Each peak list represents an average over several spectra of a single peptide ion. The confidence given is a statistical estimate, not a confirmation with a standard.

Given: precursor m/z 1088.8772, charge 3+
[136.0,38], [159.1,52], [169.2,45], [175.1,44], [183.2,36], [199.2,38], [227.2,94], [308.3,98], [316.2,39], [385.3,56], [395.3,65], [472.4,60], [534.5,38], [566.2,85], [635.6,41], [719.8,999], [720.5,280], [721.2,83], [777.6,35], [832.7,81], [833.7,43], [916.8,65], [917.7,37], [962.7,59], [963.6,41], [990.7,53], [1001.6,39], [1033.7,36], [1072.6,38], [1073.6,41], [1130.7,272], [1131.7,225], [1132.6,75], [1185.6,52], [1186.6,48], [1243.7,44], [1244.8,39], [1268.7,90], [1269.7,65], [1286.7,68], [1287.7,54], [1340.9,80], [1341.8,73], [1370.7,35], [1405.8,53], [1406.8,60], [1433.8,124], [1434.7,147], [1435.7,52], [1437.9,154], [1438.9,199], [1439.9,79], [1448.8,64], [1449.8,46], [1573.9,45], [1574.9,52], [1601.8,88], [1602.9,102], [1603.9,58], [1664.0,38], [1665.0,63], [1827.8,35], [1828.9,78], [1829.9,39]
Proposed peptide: AEEEEREQALTFPAPEPPLPAGGAASFPSLR
ID confidence: secure, 99%
Chemical formula: C145H222N38O48
Cleavages seen: 15 of 30
Labelled peaks: y1 (175.1) | b2-H2O (183.2) | y4 (472.4) | y12^2+ (566.2) | y15^2+ (719.8) | y7 (777.6) | y17^2+ (832.7) | y19^2+ (916.8) | y10 (962.7) | y10 13C (963.6) | b8 (1001.6) | y11 (1033.7) | b9 (1072.6) | y12 (1130.7) | y12 13C (1131.7) | b10 (1185.6) | b10 13C (1186.6) | y13 (1243.7) | b11-H2O (1268.7) | b11 (1286.7) | b11 13C (1287.7) | y14 (1340.9) | y14 13C (1341.8) | b12 (1433.8) | y15 (1437.9) | a14 (1573.9) | b14 (1601.8) | b14 13C (1602.9) | y17 (1664.0) | b16 (1827.8)

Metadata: Biological source: Zea mays. The spectra were recorded with HCD fragmentation. Fragment m/z values are accurate only to about 0.5.